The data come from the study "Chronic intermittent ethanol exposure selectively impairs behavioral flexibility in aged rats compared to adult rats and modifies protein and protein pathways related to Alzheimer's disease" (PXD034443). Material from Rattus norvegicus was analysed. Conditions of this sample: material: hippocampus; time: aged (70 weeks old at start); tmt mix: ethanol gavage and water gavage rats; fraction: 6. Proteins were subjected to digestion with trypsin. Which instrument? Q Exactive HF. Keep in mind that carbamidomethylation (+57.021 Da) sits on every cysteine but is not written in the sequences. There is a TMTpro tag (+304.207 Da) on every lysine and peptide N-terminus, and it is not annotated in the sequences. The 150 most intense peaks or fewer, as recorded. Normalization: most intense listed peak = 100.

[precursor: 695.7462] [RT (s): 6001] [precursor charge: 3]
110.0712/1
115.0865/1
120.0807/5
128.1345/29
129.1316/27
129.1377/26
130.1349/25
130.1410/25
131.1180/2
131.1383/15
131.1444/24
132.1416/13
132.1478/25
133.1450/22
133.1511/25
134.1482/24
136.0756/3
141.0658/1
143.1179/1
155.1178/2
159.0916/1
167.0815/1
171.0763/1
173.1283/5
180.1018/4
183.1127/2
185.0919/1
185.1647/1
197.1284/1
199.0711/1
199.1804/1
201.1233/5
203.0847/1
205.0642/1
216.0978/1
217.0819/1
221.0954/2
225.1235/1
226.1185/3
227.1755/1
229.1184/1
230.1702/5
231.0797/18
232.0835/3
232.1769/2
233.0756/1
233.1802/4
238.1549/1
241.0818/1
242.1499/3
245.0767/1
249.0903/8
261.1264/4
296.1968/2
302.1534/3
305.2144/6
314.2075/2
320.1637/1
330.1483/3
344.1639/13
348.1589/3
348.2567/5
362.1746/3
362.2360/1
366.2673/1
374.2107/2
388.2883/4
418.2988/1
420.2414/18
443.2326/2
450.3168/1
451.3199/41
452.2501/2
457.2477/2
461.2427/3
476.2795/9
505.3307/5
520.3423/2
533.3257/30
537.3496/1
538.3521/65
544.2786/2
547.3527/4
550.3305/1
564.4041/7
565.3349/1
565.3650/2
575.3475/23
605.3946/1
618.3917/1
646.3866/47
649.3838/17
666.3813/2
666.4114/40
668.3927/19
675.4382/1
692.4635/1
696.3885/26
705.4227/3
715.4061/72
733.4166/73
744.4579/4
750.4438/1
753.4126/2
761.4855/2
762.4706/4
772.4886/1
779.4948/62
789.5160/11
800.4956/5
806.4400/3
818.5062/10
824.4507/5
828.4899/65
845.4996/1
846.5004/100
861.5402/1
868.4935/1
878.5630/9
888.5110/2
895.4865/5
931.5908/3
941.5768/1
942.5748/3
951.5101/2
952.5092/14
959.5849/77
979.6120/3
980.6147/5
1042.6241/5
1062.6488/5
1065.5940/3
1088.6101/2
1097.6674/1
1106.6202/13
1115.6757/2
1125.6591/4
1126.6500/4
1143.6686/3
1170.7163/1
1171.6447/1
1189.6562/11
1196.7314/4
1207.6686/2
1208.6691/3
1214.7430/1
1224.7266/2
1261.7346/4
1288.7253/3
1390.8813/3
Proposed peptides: {"GNVASLIM[Oxidation]TVLQSK": 0.99}
Modifications: oxidation on M8
Calculated mass: 2084.2161 Da
Share of listed intensity explained: 82%
Bond coverage: 13 of 13
Observed mass: 2084.217 Da
Order not fixed by the main ion series: none
Identified fragments:
128.13 → reporter ion
129.13 → reporter ion
129.14 → reporter ion
130.13 → reporter ion
130.14 → reporter ion
131.14 → reporter ion
131.14 → reporter ion
132.14 → reporter ion
132.15 → reporter ion
133.15 → reporter ion
133.15 → reporter ion
134.15 → reporter ion
173.13 → SL-CO internal
183.11 → SL-H2O internal
199.18 → LI-CO internal
201.12 → SL internal
216.10 → QS internal
221.10 → M[Oxidation]T-CO internal
227.18 → LI internal
231.08 → M[Oxidation]T-H2O internal
232.08 → M[Oxidation]T-H2O internal 13C
242.15 → LQ internal
249.09 → M[Oxidation]T internal
261.13 → IM[Oxidation] internal
296.20 → SLI-H2O internal
305.21 → whole tag
314.21 → SLI internal
330.15 → M[Oxidation]TV-H2O internal
344.16 → IM[Oxidation]T-H2O internal
348.16 → M[Oxidation]TV internal
362.17 → IM[Oxidation]T internal
362.24 → b(1)
374.21 → LIM[Oxidation] internal
451.32 → y(1)
461.24 → SLIM[Oxidation] internal
476.28 → b(2)
520.34 → y(2)-H2O
538.35 → y(2)
547.35 → a(3)
575.35 → b(3)
618.39 → a(4)
646.39 → b(4)
649.38 → y(3)-NH3
666.41 → y(3)
668.39 → y(9)-NH3++
705.42 → a(5)
715.41 → b(5)-H2O
733.42 → b(5)
761.49 → y(4)-H2O
762.47 → y(4)-NH3
779.49 → y(4)
818.51 → a(6)
828.49 → b(6)-H2O
846.50 → b(6)
861.54 → y(5)-NH3
878.56 → y(5)
931.59 → a(7)
941.58 → b(7)-H2O
959.58 → b(7)
979.61 → y(6)
1042.62 → b(8)-CH4SO
1062.65 → y(7)-CH4SO
1088.61 → b(8)-H2O
1106.62 → b(8)
1143.67 → b(9)-CH4SO
1189.66 → b(9)-H2O
1207.67 → b(9)
1208.67 → b(9) 13C
1288.73 → b(10)-H2O